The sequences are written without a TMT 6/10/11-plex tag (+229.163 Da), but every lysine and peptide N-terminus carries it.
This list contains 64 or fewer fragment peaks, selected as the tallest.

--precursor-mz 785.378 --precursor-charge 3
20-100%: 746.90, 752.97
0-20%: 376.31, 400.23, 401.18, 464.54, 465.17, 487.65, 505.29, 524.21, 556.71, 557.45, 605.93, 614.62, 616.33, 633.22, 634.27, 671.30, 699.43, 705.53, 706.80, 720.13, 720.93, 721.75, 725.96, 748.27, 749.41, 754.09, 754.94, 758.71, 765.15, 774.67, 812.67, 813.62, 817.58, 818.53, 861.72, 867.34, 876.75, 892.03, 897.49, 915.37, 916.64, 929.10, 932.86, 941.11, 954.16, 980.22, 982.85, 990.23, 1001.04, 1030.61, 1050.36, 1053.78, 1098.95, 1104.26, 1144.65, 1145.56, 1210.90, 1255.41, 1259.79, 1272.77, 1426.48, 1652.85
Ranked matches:
1) KVIES[+79.9663]DNDS[+79.9663]DQEK	0.99
Theoretical neutral mass: 2353.1060 Da | Bond coverage: 7 of 12 | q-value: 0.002 | Measured neutral mass: 2353.112 Da
Peak annotations:
mz,ion
752.97,parent-H3PO4^3+
720.13,b8^2+
915.37,y5
376.31,y1
633.22,y3
748.27,y4
671.30,b8-H3PO4^2+
556.71,b6-H3PO4^2+
505.29,y2
817.58,y5-H3PO4
941.11,b12-H3PO4^2+
616.33,y3-NH3
990.23,b12^2+
605.93,b6^2+
812.67,b10-H3PO4^2+
818.53,y5-H3PO4 13C
1426.48,y9
749.41,y4 13C

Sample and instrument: Sample origin: Drosophila melanogaster. Protease used: trypsin. Instrument | Orbitrap Fusion. Fragment m/z values are accurate only to about 0.5.